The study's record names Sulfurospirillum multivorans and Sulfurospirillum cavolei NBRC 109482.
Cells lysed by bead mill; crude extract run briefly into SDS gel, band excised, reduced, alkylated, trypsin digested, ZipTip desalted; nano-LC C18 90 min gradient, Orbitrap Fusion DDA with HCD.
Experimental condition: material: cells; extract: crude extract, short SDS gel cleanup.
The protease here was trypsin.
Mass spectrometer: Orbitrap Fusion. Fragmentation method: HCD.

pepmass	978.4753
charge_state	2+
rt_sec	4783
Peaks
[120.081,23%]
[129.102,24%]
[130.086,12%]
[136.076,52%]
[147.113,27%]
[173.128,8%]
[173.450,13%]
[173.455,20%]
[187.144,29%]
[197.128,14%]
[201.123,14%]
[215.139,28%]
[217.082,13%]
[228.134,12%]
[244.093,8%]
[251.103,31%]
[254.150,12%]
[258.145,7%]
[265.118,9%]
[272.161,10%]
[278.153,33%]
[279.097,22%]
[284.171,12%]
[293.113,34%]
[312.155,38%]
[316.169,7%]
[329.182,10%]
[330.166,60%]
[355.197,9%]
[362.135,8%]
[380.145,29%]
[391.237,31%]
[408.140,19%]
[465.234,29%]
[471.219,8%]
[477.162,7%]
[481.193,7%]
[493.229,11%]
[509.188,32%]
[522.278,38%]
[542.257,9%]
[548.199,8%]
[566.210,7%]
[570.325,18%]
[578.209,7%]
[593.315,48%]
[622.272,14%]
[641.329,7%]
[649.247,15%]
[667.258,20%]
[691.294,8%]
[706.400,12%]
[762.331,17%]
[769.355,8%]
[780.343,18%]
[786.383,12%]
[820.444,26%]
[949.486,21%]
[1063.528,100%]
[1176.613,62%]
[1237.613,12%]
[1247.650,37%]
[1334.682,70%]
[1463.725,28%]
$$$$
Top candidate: ITDYESAINENIAMLMK
Reliability: 0.99
Error: -1.0 ppm
Intensity explained: 82%
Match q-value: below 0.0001
Protein match: L-seryl-tRNA(Sec) selenium transferase (selA, A0AA86APP0)
Protein positions: 199-215
Protein's organism: Sulfurospirillum multivorans
Observed mass: 1954.936 Da
Residues the ladder does not order: I1-T2
Fragment matches: y1 (147.113), y2 (278.153), y3 (391.237), y4 (522.278), y5 (593.315), y6 (706.400), y7 (820.444), y8 (949.486), y9 (1063.528), y10 (1176.613), y11 (1247.650), y12 (1334.682), y13 (1463.725), b2 (215.139), b3 (330.166), b4 (493.229), b5 (622.272), b7 (780.343), y1-H2O (129.102), y1-NH3 (130.086), b2-H2O (197.128), b3-H2O (312.155), b6-H2O (691.294), b7-H2O (762.331), a2 (187.144), a4 (465.234), int. TD (217.082), int. IN (228.134), int. NE (244.093), int. DY-CO (251.103), int. SAI-H2O (254.150), int. YE-CO (265.118), int. SAI (272.161), int. DY (279.097), int. YE (293.113), int. IAM (316.169), int. TDY-H2O (362.135), int. TDY (380.145), int. DYE (408.140), int. INEN (471.219), int. TDYE (509.188), imm. Y (136.076)